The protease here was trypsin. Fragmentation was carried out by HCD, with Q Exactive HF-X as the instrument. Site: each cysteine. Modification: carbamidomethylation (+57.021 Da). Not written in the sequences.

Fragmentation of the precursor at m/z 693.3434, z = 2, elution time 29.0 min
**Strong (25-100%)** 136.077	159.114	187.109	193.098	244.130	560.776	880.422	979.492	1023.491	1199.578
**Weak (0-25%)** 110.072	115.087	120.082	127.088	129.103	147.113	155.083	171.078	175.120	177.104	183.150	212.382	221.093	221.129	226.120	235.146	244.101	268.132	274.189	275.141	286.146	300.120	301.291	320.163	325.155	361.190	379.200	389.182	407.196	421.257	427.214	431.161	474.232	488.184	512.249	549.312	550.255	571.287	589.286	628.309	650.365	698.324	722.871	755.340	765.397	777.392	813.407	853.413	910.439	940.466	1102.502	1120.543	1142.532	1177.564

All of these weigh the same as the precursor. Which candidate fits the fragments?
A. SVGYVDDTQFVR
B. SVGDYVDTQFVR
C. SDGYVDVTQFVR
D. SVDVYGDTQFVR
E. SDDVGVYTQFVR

Answer: A
Count of matched b and y ions: 12 for A, 10 for B, 5 for C, 8 for D and 5 for E.

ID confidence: very high
Explained peaks:
- 175.12: y_1 +R
- 274.19: y_2 +V
- 421.26: y_3 +F
- 549.31: y_4 +Q
- 650.37: y_5 +T
- 765.40: y_6 +D
- 880.42: y_7 +D
- 979.49: y_8 +V
- 1199.58: y_10 +GY
- 187.11: b_2 +SV
- 244.13: b_3 +G
- 407.20: b_4 +Y
- 226.12: b_3-18
- 389.18: b_4-18
- 159.11: a_2
- 379.20: a_4
- 193.10: GY-28 internal
- 221.09: GY internal
- 320.16: VGY internal
- 120.08: imm F
- 136.08: imm Y